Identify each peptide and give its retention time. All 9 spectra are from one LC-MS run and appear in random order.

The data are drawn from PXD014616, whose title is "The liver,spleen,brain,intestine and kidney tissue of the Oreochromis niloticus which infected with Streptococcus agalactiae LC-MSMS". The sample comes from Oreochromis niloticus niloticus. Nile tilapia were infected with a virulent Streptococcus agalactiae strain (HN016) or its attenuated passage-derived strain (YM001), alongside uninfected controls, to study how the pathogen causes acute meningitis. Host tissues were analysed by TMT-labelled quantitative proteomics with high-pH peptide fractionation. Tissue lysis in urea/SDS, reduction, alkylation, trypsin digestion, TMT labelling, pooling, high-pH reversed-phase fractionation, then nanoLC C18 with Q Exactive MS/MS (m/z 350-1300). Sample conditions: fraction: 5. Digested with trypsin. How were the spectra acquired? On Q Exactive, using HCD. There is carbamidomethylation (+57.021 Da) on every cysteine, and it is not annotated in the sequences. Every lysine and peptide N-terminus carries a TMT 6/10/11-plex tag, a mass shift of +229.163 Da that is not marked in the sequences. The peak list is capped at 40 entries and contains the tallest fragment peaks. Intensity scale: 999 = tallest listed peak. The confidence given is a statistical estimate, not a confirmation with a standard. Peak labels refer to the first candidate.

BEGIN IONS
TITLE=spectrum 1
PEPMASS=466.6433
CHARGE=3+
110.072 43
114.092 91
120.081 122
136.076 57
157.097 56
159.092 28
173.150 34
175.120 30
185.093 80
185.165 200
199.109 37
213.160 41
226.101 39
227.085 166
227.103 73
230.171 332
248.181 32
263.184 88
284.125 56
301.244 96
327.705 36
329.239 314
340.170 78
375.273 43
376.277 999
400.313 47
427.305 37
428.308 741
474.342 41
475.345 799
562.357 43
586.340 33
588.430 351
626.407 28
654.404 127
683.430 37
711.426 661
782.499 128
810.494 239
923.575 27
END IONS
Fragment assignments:
376.277 y1
475.345 y2
588.430 y3
329.239 b1
428.308 b2
654.404 b4
711.426 b5
810.494 b6
923.575 b7
301.244 a1
400.313 a2
626.407 a4
683.430 a5
782.499 a6
157.097 int(GV)
185.165 int(VL-CO)
199.109 int(PE-CO)
213.160 int(VL)
227.103 int(PE)
284.125 int(PEG)
230.171 whole tag
Proposed peptide: VVPEGVLVK
Probability correct: 99%
tR = 59.2 min

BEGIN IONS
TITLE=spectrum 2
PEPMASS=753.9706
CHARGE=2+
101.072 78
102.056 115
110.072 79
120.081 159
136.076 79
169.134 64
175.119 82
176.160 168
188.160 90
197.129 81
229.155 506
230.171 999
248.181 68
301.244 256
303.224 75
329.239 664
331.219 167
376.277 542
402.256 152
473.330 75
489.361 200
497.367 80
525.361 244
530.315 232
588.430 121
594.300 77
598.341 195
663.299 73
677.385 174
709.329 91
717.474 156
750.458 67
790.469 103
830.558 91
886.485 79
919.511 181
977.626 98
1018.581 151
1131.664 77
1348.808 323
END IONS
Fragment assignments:
376.277 y1
489.361 y2
588.430 y3
717.474 y4
830.558 y5
977.626 y6
331.219 b1
402.256 b2
530.315 b3
677.385 b4
790.469 b5
919.511 b6
1018.581 b7
1131.664 b8
303.224 a1
101.072 imm(Q)
102.056 imm(E)
120.081 imm(F)
230.171 whole tag
Proposed peptide: TAQFIEVIK
Probability correct: 99%
tR = 66.4 min

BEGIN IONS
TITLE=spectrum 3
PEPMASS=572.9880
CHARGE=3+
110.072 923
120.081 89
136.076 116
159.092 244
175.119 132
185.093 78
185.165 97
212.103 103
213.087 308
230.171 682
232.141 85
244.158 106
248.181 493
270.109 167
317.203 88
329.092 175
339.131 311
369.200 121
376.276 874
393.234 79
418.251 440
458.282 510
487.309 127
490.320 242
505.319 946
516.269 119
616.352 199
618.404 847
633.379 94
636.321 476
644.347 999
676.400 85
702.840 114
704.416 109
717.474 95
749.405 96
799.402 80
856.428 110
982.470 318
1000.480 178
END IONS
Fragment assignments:
376.276 y1
505.319 y2
618.404 y3
717.474 y4
317.203 b1
418.251 b2
644.347 b4
856.428 b6
1000.480 b8
244.158 y2-H2O++
982.470 b8-H2O
487.309 a3
616.352 a4
185.093 int(PD-CO)
213.087 int(PD)
270.109 int(PDG)
230.171 whole tag
Proposed peptide: STPEPDGSVIEK
Probability correct: 99%
tR = 42.1 min

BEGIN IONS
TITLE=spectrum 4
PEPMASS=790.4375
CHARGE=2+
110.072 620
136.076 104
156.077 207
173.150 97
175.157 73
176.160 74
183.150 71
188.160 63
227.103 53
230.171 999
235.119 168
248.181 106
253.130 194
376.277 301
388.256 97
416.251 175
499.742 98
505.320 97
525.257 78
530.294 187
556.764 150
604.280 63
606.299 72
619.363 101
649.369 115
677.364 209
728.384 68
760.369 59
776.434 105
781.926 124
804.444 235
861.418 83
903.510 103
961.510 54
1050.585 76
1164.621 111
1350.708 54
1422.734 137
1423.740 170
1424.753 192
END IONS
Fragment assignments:
376.277 y1
505.320 y2
619.363 y3
804.444 y5
903.510 y6
1050.585 y7
1164.621 y8
416.251 b1
530.294 b2
677.364 b3
776.434 b4
961.510 b6
388.256 a1
649.369 a3
781.926 precursor-NH3++
230.171 whole tag
Proposed peptide: WNFVGQNEK
Probability correct: 99%
tR = 58.4 min

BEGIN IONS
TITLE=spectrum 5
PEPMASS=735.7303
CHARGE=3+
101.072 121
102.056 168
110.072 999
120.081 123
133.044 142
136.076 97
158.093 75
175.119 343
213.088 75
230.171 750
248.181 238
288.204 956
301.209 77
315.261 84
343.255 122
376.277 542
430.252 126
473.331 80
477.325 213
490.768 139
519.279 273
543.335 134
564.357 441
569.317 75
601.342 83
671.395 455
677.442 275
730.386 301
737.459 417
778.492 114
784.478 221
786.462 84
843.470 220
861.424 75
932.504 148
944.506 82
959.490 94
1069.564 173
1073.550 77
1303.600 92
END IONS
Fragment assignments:
175.119 y1
288.204 y2
932.504 y8
1069.564 y9
343.255 b1
601.342 b3
730.386 b4
843.470 b5
490.768 b6++
519.279 b7++
959.490 b15++
158.093 y1-NH3
315.261 a1
102.056 imm(E)
110.072 imm(H)
230.171 whole tag
Proposed peptide: LEEELHGVHSVEITDLR
Probability correct: 99%
tR = 57.3 min

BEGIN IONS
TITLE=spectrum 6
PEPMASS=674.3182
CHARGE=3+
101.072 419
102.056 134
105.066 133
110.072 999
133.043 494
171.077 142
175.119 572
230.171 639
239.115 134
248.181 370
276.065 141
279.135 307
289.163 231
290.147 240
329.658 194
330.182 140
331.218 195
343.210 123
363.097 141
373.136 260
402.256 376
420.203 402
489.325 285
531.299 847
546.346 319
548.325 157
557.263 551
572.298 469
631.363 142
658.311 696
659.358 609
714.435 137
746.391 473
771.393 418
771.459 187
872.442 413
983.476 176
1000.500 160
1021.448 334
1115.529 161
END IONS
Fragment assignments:
175.119 y1
289.163 y2
420.203 y3
557.263 y4
279.135 y4++
658.311 y5
329.658 y5++
771.393 y6
872.442 y7
1000.500 y8
1115.529 y9
331.218 b1
402.256 b2
531.299 b3
659.358 b4
746.391 b5
1021.448 b7
983.476 y8-NH3
631.363 a4
239.115 int(TH)
276.065 int(CD)
363.097 int(SCD)
101.072 imm(Q)
102.056 imm(E)
110.072 imm(H)
133.043 imm(C(cam))
230.171 whole tag
Proposed peptide: TAEQSCDQTLTHMNR
Probability correct: 99%
tR = 27.4 min

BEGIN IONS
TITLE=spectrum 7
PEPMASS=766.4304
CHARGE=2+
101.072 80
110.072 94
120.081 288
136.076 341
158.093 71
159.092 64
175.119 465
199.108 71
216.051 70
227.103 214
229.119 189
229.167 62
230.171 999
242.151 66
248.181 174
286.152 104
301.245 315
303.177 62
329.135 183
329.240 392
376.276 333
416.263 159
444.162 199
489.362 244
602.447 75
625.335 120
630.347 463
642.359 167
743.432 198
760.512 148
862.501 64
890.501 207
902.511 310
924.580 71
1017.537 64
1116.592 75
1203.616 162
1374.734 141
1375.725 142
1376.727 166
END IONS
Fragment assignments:
175.119 y1
303.177 y2
416.263 y3
642.359 y5
902.511 y7
1017.537 y8
1203.616 y9
329.240 b1
630.347 b3
743.432 b4
890.501 b5
1116.592 b7
158.093 y1-NH3
286.152 y2-NH3
625.335 y5-NH3
301.245 a1
862.501 a5
199.108 int(PE-CO)
227.103 int(PE)
229.119 int(DL)
242.151 int(IQ)
101.072 imm(Q)
120.081 imm(F)
159.092 imm(W)
230.171 whole tag
Proposed peptide: VWDLFPEIQR
Probability correct: 99%
tR = 87.4 min

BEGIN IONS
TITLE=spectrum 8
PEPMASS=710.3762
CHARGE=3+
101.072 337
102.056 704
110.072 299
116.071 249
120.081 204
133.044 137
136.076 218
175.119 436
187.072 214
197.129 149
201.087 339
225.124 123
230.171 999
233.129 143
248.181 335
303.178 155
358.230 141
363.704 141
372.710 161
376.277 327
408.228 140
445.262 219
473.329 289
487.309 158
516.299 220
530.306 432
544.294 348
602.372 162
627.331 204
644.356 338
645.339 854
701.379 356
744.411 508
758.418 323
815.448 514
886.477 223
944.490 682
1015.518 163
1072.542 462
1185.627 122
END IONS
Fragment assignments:
175.119 y1
303.178 y2
530.306 y4
758.418 y6
886.477 y7
1015.518 y8
1072.542 y9
1185.627 y10
358.230 b1
544.294 b3
645.339 b4
744.411 b5
815.448 b6
944.490 b7
627.331 b4-H2O
516.299 a3
187.072 int(AD)
201.087 int(AE)
101.072 imm(Q)
102.056 imm(E)
230.171 whole tag
Proposed peptide: QADTVAELGEQIDNLQR
Probability correct: 99%
tR = 73.0 min

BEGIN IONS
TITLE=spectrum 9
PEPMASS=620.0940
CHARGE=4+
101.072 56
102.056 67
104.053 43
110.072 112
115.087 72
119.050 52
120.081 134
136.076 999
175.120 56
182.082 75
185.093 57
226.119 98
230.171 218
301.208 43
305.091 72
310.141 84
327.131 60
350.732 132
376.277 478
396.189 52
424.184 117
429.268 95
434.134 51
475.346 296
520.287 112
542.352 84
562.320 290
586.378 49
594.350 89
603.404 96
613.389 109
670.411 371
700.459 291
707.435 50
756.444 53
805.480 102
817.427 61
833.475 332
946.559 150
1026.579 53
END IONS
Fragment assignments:
376.277 y1
475.346 y2
603.404 y3
700.459 y4
350.732 y4++
1026.579 y7
562.320 y8++
301.208 b1
429.268 b2
542.352 b3
613.389 b4
670.411 b5
833.475 b6
946.559 b7
586.378 y3-NH3
805.480 a6
185.093 int(SP)
226.119 int(PQ)
310.141 int(PPD)
327.131 int(PDN)
424.184 int(PPDN)
101.072 imm(Q)
136.076 imm(Y)
230.171 whole tag
Proposed peptide: AQIAGYLYGTSPPDNPQVK
Probability correct: 99%
tR = 65.7 min